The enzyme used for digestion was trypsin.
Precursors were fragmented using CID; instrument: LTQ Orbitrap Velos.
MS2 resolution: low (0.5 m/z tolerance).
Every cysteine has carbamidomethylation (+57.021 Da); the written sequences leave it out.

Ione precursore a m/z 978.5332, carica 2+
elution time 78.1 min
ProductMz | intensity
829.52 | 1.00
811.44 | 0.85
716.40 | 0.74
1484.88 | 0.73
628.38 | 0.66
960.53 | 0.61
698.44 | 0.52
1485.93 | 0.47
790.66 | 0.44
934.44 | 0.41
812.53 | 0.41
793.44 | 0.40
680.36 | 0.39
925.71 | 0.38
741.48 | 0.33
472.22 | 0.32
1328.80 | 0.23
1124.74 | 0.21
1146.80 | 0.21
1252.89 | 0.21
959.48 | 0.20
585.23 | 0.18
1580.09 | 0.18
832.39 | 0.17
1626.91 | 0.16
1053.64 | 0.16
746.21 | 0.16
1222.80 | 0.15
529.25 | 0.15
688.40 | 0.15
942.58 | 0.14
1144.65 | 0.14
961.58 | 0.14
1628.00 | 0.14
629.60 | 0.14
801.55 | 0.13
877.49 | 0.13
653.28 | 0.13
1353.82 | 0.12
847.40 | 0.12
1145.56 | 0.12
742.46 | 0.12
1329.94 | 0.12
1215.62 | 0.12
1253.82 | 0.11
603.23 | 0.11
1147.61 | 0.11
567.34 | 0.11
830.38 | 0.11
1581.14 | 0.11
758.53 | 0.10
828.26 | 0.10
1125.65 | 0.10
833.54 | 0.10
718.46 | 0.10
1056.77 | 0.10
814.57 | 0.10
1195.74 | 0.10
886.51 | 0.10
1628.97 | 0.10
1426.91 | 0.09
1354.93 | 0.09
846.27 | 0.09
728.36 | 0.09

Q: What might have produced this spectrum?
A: YVNPETGAAQLALRPATLA 99%

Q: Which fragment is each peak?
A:
- y5, 472.22
- b5-H2O, 585.23
- b5, 603.23
- y6, 628.38
- y7, 741.48
- y7 isotope, 742.46
- y16 2+, 790.66
- b8, 832.39
- b8 isotope, 833.54
- b17 2+, 877.49
- b9-NH3, 886.51
- y9, 925.71
- y10, 1053.64
- y11, 1124.74
- y11 isotope, 1125.65
- b11, 1144.65
- b11 isotope, 1145.56
- y12, 1195.74
- b12, 1215.62
- y13, 1252.89
- y13 isotope, 1253.82
- b13, 1328.80
- b13 isotope, 1329.94
- y14, 1353.82
- y14 isotope, 1354.93
- b14, 1484.88
- b14 isotope, 1485.93

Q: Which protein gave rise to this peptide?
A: Putative lipoprotein MlpA (mlpA, P38371), residues 72 to 90 (other genes whose proteins hold it: 1).

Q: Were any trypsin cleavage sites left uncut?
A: None present.